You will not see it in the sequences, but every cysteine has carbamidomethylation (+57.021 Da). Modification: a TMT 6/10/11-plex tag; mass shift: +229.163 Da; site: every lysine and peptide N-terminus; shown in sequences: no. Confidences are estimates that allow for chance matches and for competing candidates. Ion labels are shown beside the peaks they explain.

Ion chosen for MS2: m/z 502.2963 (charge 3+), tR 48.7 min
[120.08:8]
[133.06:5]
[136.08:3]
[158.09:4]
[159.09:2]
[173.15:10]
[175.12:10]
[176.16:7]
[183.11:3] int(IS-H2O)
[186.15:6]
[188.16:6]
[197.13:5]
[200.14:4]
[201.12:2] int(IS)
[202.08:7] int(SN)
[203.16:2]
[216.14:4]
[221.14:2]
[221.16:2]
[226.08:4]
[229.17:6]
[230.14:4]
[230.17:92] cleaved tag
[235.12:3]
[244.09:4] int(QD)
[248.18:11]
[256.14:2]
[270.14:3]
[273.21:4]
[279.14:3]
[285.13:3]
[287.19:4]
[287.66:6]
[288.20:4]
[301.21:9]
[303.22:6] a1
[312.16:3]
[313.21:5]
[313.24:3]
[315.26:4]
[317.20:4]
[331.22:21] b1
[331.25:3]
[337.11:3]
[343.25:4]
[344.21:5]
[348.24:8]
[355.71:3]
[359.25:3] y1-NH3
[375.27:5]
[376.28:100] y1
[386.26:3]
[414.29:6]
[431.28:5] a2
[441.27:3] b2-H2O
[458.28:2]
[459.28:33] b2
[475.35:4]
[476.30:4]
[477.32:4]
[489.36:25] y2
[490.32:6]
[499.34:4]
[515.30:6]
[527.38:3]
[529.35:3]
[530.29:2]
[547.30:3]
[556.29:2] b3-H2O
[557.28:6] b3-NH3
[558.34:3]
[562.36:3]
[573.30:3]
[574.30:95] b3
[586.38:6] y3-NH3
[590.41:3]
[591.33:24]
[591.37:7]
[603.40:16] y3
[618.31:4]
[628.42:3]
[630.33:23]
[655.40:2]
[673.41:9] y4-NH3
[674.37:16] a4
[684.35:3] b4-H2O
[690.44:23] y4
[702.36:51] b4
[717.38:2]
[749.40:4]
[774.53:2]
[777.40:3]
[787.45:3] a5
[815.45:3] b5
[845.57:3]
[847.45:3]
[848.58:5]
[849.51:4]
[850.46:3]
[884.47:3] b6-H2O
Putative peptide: TQDQISNIK
Conf.: confident
Close rivals: n/a
Precursor mass error: +0.5 ppm; Bonds covered: 8 of 8; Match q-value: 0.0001; Organism: Mus musculus; Residues whose order the peaks leave open: none

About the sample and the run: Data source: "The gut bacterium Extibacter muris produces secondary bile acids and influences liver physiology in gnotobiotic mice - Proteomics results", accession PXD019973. The sample material stems from Mus musculus. Sample conditions: material: liver. Proteolysis was carried out with trypsin. The peptides were measured on Q Exactive HF.